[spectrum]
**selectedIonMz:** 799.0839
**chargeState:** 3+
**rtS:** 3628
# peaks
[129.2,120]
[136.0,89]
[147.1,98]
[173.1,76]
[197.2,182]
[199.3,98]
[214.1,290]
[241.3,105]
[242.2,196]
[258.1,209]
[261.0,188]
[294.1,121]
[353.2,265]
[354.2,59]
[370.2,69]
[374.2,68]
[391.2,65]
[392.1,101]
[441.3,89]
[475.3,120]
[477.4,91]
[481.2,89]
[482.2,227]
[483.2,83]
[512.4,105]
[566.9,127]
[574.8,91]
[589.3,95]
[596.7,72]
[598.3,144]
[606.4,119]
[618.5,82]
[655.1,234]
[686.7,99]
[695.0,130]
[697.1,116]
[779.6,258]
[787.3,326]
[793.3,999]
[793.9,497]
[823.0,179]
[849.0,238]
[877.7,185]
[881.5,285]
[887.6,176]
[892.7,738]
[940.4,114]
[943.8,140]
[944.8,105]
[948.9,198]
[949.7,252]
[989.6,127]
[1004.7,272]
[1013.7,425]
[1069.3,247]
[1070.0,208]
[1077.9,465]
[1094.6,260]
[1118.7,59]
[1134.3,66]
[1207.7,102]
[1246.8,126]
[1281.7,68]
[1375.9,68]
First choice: QLQELSGQHQQELAAQLAQFK (confidence 99%)
PTMs: none | Chemical formula: C104H167N31O34 | Calculated monoisotopic mass: 2394.2292 Da | Precursor error: +0.3 ppm | Bond coverage: 12 of 20 | Source protein: Centrobin (Cntrob, Q8CB62) | Position in protein: 479-499 | Organism: Mus musculus | Observed mass: 2394.230 Da
Ion assignments:
129.2  y1-H2O
147.1  y1
214.1  a2
242.2  b2
294.1  y2
353.2  b3-NH3
354.2  b3-NH3 iso1
370.2  b3
475.3  y4-H2O
481.2  b4-H2O
482.2  b4-NH3
483.2  b4-NH3 iso1
606.4  y5
695.0  b12-H2O 2+
793.3  precursor-H2O 3+
849.0  y15 2+
892.7  y16 2+
948.9  y17 2+
989.6  y9
1013.7  y18 2+
1077.9  y19 2+
1118.7  y10
1134.3  y20 2+
1246.8  y11

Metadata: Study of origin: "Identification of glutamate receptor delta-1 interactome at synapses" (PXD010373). Sample origin: Mus musculus. Sample conditions: strain: Swiss; material: brain synaptic membrane fraction; time: postnatal day 15; extract: immunoprecipitation, on-bead tryptic digest. Digestion was done with trypsin. Setup: Orbitrap Fusion Lumos, HCD. Fragment tolerance: 0.5 m/z.